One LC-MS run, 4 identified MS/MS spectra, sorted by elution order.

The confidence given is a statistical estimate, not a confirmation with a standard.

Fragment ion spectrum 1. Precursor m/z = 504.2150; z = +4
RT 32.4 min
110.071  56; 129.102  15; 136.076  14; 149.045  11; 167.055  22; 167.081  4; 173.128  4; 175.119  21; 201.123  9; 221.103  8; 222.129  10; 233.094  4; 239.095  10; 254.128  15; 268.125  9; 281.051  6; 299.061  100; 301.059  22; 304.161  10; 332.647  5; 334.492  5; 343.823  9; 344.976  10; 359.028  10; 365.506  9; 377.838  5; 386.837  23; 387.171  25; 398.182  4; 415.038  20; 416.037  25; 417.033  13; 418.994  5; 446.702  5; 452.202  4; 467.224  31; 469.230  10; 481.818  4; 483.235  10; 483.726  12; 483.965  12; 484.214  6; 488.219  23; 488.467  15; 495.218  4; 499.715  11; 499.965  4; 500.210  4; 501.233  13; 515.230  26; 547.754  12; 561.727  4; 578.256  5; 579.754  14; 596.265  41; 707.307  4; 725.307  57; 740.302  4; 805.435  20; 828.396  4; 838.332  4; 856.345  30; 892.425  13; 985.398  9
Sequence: HM[Oxidation]IHEVEHEMEEYER
Reliability: high
Alternative assignments: none close
Mass error: -2.4 ppm
Cleavages seen: 11 of 14
Protein's organism: Homo sapiens
Neutral mass: 2012.831 Da
Peak assignments:
| m/z | ion |
|---|---|
| 110.071 | immonium H |
| 136.076 | immonium Y |
| 175.119 | y1 |
| 221.103 | b2-CH4SO |
| 268.125 | b4++ |
| 304.161 | y2 |
| 332.647 | b5++ |
| 343.823 | b8+++ |
| 386.837 | b9+++ |
| 387.171 | b9+++ 13C |
| 398.182 | b3 |
| 446.702 | b7++ |
| 467.224 | y3 |
| 488.219 | precursor-CH4SO++++ |
| 488.467 | precursor-CH4SO++++ 13C |
| 495.218 | int. HEVE |
| 499.715 | precursor-H2O++++ |
| 499.965 | precursor-NH3++++ |
| 515.230 | b8++ |
| 561.727 | y8++ |
| 578.256 | y4-H2O |
| 579.754 | b9++ |
| 596.265 | y4 |
| 707.307 | y5-H2O |
| 725.307 | y5 |
| 740.302 | y11++ |
| 828.396 | b7-CH4SO |
| 838.332 | y6-H2O |
| 856.345 | y6 |
| 985.398 | y7 |

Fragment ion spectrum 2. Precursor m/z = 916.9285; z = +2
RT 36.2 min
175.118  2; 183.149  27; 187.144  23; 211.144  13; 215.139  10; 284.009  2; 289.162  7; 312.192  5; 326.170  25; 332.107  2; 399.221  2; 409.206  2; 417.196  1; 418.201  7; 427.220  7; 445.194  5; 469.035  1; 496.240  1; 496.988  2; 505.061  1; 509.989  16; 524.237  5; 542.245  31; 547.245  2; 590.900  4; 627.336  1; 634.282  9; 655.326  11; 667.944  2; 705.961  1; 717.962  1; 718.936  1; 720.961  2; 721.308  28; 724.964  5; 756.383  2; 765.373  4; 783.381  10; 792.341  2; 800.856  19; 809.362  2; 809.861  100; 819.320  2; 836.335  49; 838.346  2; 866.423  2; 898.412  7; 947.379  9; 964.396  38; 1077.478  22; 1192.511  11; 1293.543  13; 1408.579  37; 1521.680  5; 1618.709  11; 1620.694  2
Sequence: TLPIDTDIQN[Deamidated]SSEENR
Reliability: high
Alternative assignments: none close
Mass error: -0.6 ppm
Cleavages seen: 14 of 15
Protein's organism: Homo sapiens
Neutral mass: 1831.842 Da
Peak assignments:
| m/z | ion |
|---|---|
| 175.118 | y1 |
| 183.149 | int. LP-CO |
| 187.144 | a2 |
| 211.144 | int. LP |
| 215.139 | b2 |
| 289.162 | y2 |
| 312.192 | b3 |
| 326.170 | int. PID |
| 332.107 | int. DTD |
| 418.201 | y3 |
| 427.220 | int. PIDT |
| 445.194 | int. IDTD |
| 542.245 | int. PIDTD |
| 547.245 | y4 |
| 634.282 | y5 |
| 655.326 | int. PIDTDI |
| 721.308 | y6 |
| 756.383 | b7 |
| 800.856 | y14-H2O++ |
| 809.861 | y14++ |
| 819.320 | y7-NH3 |
| 836.335 | y7 |
| 947.379 | y8-NH3 |
| 964.396 | y8 |
| 1077.478 | y9 |
| 1192.511 | y10 |
| 1293.543 | y11 |
| 1408.579 | y12 |
| 1521.680 | y13 |
| 1618.709 | y14 |

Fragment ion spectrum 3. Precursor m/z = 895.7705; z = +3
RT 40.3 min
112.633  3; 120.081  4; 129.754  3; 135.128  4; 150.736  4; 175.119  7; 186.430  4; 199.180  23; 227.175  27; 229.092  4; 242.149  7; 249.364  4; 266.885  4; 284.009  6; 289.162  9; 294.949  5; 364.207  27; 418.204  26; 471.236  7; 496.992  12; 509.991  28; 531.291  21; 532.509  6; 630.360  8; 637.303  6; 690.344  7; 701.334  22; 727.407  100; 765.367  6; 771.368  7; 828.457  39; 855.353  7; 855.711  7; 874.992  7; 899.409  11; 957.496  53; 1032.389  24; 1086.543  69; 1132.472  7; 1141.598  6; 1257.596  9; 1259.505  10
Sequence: IIEDGDGAGAGTTVNNLEETPVIENR as its M+1 isotope
Reliability: fairly high
Alternative assignments: none close
Cleavages seen: 12 of 25
Protein's organism: Homo sapiens
Neutral mass: 2684.290 Da (M+1 peak)
Peak assignments:
| m/z | ion |
|---|---|
| 175.119 | y1 |
| 199.180 | a2 |
| 227.175 | b2 |
| 229.092 | int. NN |
| 289.162 | y2 |
| 364.207 | y6++ |
| 418.204 | y3 |
| 531.291 | y4 |
| 630.360 | y5 |
| 727.407 | y6 |
| 828.457 | y7 |
| 899.409 | b10 |
| 957.496 | y8 |
| 1086.543 | y9 |
| 1257.596 | b14 |

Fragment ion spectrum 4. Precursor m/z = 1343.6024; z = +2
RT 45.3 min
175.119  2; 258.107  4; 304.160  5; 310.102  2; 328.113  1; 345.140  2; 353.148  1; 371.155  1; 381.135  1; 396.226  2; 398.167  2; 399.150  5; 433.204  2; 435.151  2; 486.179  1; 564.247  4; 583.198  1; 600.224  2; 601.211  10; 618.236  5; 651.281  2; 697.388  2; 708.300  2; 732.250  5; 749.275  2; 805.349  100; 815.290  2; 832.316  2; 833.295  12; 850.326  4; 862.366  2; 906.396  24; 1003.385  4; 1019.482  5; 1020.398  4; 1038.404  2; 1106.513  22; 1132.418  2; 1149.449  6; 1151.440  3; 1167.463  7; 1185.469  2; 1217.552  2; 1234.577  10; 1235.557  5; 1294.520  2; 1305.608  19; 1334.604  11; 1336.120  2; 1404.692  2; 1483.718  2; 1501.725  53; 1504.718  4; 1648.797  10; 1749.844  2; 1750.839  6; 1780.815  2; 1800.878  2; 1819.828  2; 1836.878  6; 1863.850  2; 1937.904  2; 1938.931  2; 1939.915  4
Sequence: QESASDMTSTFPVAQSLTPGSMEER
Reliability: high
Alternative assignments: none close
Mass error: +0.2 ppm
Cleavages seen: 20 of 24
Protein's organism: Homo sapiens
Neutral mass: 2685.190 Da
Peak assignments:
| m/z | ion |
|---|---|
| 175.119 | y1 |
| 258.107 | b2 |
| 304.160 | y2 |
| 328.113 | b3-NH3 |
| 345.140 | b3 |
| 396.226 | int. PVAQ |
| 398.167 | b4-H2O |
| 399.150 | b4-NH3 |
| 433.204 | y3 |
| 435.151 | int. SDMT |
| 486.179 | b5-NH3 |
| 564.247 | y4 |
| 600.224 | b6-H2O |
| 601.211 | b6-NH3 |
| 618.236 | b6 |
| 651.281 | y5 |
| 708.300 | y6 |
| 732.250 | b7-NH3 |
| 749.275 | b7 |
| 805.349 | y7 |
| 832.316 | b8-H2O |
| 833.295 | b8-NH3 |
| 850.326 | b8 |
| 906.396 | y8 |
| 1019.482 | y9 |
| 1020.398 | b10-H2O |
| 1038.404 | b10 |
| 1106.513 | y10 |
| 1167.463 | b11-H2O |
| 1185.469 | b11 |
| 1217.552 | y11-NH3 |
| 1234.577 | y11 |
| 1305.608 | y12 |
| 1334.604 | precursor-H2O++ |
| 1483.718 | y14-H2O |
| 1501.725 | y14 |
| 1648.797 | y15 |
| 1749.844 | y16 |
| 1780.815 | b17 |
| 1836.878 | y17 |
| 1863.850 | b18-H2O |

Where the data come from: The sample derives from Homo sapiens. The sample was digested using trypsin. Precursor fragmentation: HCD.